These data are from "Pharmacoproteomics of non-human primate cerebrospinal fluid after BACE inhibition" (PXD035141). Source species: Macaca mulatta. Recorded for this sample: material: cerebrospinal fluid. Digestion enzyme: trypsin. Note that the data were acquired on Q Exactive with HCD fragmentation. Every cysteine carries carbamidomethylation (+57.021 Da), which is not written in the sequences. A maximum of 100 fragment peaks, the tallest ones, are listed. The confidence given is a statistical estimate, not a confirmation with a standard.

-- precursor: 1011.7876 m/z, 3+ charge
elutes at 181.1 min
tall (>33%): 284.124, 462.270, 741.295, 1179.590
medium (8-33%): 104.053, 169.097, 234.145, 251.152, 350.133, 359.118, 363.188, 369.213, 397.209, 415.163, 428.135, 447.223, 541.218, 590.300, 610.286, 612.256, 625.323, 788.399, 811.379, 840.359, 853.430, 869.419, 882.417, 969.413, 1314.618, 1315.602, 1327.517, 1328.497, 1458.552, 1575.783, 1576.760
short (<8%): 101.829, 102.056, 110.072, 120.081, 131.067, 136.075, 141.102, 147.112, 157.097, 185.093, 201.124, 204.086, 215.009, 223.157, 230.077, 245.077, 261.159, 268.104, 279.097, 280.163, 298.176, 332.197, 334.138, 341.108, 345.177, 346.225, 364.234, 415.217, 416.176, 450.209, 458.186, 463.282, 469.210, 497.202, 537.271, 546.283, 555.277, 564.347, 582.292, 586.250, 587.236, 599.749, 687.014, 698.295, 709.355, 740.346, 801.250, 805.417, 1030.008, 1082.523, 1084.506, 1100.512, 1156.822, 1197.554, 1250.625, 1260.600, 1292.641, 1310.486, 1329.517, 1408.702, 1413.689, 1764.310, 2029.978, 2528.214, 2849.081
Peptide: [Carbamyl]-SHCLAEVENDEMPADLPSLAADYVESK, 85%
Modified residues: carbamylation on the N-terminus
Monoisotopic mass: 3032.3379 Da
Mass error: +1.0 ppm
Explained intensity: 68%
Bonds covered: 19 of 26
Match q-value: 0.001
Order not fixed by the main ion series: S1-H2, N9-D10, P13-L16, S18-L19, Y23-V24
What each peak is:
284.12 int(PAD)
1179.59 y11
741.30 b6
369.21 int(PSLA)
397.21 int(PADL)
840.36 b7
590.30 y11 2+
104.05 imm(M)
788.40 y15 2+
541.22 b4
882.42 y8
350.13 int(ADY)
811.38 y7
359.12 int(END)
612.26 b5
1458.55 b12
969.41 b8
625.32 y5
1575.78 y15
1327.52 b11
169.10 int(PA)
363.19 y3
234.15 y2
415.16 int(MPAD)
428.14 b3
740.35 y6
136.08 imm(Y)
102.06 imm(E)
280.16 int(LPS-H2O)
1082.52 y10
279.10 int(DY)
157.10 int(PS-CO)
141.10 int(PA-CO)
1310.49 b11-NH3
599.75 b10 2+
298.18 int(LPS)
230.08 int(ND)
555.28 int(PSLAAD)
201.12 int(SL)
147.11 y1
245.08 int(DE)
458.19 int(VEND)
110.07 imm(H)
345.18 y3-H2O
268.10 b2
341.11 int(END-H2O)
185.09 int(PS)